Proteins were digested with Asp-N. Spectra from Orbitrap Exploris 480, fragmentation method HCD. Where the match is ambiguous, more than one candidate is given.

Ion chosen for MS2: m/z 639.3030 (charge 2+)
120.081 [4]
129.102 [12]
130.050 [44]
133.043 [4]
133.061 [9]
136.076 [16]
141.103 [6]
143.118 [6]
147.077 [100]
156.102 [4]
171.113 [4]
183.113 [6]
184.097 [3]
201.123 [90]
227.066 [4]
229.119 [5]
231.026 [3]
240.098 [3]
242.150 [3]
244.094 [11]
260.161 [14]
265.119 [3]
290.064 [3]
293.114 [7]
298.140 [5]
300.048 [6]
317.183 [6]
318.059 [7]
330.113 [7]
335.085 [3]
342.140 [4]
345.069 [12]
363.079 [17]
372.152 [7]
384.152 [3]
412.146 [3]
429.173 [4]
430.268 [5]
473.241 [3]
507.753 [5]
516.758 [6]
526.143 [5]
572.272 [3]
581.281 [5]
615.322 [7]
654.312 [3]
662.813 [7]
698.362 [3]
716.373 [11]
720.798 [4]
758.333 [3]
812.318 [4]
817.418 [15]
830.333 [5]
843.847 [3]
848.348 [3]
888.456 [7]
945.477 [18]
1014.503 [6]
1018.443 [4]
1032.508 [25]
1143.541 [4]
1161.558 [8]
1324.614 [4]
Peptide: DQQGSSSSALGLQ
Confidence in the match: secure, 99%
Modifications: none | Elemental formula: C50H84N16O23 | Bond coverage: 7 of 12 | Neutral mass: 1276.591 Da | Peptide ends: one end was not made by the enzyme | Order not fixed by the main ion series: D1-Q2, S5-A9
Interpreted peaks: y_1 = 147.077; y_2 = 260.161; y_3 = 317.183; y_4 = 430.268; b_2 = 244.094; b_3 = 372.152; b_4 = 429.173; b_9 = 848.348; b_11 = 1018.443; y_1-NH3 = 130.050; y_2-H2O = 242.150; b_2-NH3 = 227.066; b_4-NH3 = 412.146; b_9-H2O = 830.333